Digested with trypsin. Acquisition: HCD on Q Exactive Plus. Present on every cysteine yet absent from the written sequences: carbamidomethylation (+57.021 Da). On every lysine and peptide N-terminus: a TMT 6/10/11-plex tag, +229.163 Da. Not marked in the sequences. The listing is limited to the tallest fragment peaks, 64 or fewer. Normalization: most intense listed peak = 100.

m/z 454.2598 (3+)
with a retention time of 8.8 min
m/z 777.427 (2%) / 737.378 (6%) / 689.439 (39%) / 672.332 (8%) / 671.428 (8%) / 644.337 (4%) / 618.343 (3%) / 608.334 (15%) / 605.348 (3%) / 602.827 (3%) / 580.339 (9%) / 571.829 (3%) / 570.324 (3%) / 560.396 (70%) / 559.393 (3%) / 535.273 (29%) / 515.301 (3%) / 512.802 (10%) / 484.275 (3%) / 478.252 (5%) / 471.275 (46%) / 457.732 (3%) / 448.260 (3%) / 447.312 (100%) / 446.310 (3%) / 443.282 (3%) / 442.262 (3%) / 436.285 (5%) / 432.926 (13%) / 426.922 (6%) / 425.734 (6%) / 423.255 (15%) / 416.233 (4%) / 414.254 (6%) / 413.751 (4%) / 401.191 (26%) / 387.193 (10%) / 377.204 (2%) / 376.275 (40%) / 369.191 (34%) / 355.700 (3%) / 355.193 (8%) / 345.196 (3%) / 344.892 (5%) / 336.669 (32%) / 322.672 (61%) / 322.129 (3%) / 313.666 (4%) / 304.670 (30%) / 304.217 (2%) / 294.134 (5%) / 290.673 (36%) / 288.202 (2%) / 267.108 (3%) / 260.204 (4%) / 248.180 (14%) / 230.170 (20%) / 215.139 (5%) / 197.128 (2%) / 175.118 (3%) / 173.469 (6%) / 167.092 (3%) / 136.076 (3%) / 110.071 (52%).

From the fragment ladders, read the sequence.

Precursor (3+) at m/z 454.2598: neutral mass 1359.758 Da.

From a start of water plus a proton (19.018), the y ions read from the C-terminal end:
y1 376.275: +357.257 = K(+229.16)
y2 447.312: +71.037 = A
y3 560.396: +113.084 = L/I
y4 689.439: +129.043 = E
Remaining mass between the last y ion and MH+: 671.33 = residues not identified by this step

b ions, from the N-terminus, starting at a proton (1.007):
b1 377.204: +376.197 = M(+15.99) with the terminal +229.16
b2 478.252: +101.048 = T
b3 535.273: +57.021 = G
b4 672.332: +137.059 = H

The matched peptide is M[Oxidation]TGHELAK, calculated mass 1359.759 Da. Note that the steps do not separate L from I.

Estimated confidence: 99%
Interpreted peaks: H immonium at 110.071, cleaved tag at 230.170, int(HE) at 267.108, b4^2+ at 336.669, y1 at 376.275, b1 at 377.204, b5^2+ at 401.191, y5^2+ at 413.751, b2-CH4SO at 414.254, precursor-CH4SO^3+ at 432.926, y6^2+ at 442.262, y2 at 447.312, precursor-H2O^3+ at 448.260, b6^2+ at 457.732, b3-CH4SO at 471.275, b2 at 478.252, y7-NH3^2+ at 484.275, b3 at 535.273, y3 at 560.396, b4-CH4SO at 608.334, a4 at 644.337, y4-H2O at 671.428, b4 at 672.332, y4 at 689.439, b5-CH4SO at 737.378